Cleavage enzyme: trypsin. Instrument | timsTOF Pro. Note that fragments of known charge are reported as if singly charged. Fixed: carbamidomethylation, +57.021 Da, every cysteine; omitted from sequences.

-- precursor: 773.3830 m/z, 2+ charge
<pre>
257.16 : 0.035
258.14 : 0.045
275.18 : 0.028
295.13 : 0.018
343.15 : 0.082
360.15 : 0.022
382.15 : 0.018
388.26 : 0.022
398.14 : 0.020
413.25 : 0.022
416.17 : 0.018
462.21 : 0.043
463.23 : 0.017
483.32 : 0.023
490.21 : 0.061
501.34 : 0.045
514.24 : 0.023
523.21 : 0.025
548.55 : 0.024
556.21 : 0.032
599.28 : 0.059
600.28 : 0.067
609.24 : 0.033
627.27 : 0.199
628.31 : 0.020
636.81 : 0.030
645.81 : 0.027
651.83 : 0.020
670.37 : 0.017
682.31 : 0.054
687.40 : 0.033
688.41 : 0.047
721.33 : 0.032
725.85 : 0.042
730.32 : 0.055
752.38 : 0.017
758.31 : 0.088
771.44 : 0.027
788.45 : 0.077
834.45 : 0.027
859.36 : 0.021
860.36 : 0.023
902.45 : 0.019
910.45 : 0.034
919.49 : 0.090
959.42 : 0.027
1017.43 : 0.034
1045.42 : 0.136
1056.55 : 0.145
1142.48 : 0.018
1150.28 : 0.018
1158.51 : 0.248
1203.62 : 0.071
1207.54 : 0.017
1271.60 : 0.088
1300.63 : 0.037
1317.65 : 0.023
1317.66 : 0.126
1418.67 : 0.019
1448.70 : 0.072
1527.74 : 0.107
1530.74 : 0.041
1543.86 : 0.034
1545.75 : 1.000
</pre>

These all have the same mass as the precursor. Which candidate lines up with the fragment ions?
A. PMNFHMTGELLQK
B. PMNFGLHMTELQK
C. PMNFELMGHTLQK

PMNFHMTGELLQK (A). How many b and y ions does each candidate match? 18 for A, 9 for B and 9 for C.

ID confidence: 99%
Fragment annotation: y2-H2O = 257.16 | y2-NH3 = 258.14 | b3 = 343.15 | y3 = 388.26 | a4 = 462.21 | b4 = 490.21 | y4 = 501.34 | b9 2+ = 523.21 | a5 = 599.28 | b5 = 627.27 | y6-NH3 = 670.37 | y6 = 687.40 | a6 = 730.32 | b6 = 758.31 | y7 = 788.45 | b7 = 859.36 | y8 = 919.49 | a9 = 1017.43 | b9 = 1045.42 | y9 = 1056.55 | b10 = 1158.51 | y10 = 1203.62 | b11 = 1271.60 | y11-NH3 = 1300.63 | y11 = 1317.66 | y12 = 1448.70 | p = 1545.75